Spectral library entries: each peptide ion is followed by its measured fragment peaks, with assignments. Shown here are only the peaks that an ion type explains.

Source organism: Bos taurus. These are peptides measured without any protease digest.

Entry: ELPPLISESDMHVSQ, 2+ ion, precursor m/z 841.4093
[110.071, 3] [H immonium] | [215.138, 3] [a2]
[234.107, 2] [y2] | [243.133, 2] [b2]
[308.195, 2] [int(LPP)] | [421.279, 2] [int(LPPL)]
[470.234, 1] [y4] | [601.273, 2] [y5]
[663.406, 1] [b6] | [786.304, 2] [y7-NH3]
[803.331, 1] [y7] | [1019.406, 8] [y9]
[1132.487, 4] [y10] | [1245.573, 2] [y11]
[1342.624, 14] [y12] | [1421.667, 6] [y13-H2O]
[1439.676, 100] [y13]
How sure: 0.99